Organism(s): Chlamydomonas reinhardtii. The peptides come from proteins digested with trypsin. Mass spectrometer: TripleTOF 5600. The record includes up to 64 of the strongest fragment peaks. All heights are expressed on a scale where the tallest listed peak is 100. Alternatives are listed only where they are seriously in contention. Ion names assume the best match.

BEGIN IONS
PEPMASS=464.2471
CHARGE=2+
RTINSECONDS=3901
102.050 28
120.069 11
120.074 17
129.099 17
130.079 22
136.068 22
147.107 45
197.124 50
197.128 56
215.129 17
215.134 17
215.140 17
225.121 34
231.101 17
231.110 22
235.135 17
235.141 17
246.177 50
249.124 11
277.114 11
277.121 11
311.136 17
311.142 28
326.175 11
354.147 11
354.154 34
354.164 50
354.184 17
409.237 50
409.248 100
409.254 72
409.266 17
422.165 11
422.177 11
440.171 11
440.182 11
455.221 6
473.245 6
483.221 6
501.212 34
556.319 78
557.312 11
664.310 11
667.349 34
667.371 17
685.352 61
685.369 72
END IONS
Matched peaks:
246.18 y2
409.25 y3
556.32 y4
685.35 y5
667.35 y5-H2O
225.12 b2-H2O
354.16 b3-H2O
664.31 b5-H2O
215.14 a2
440.18 internal-EFY
Possible sequences: {"ELEFYVK": "probable, 95%"}
Modified residues: none
Formula: C45H66N8O13
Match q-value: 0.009
From protein: 40S ribosomal protein S8 (CHLRE_06g272800v5, A8HVQ1)
Residues: 192-198
Protein's organism: Chlamydomonas reinhardtii
Neutral mass: 926.480 Da
Order not fixed by the main ion series: E1-L2, V6-K7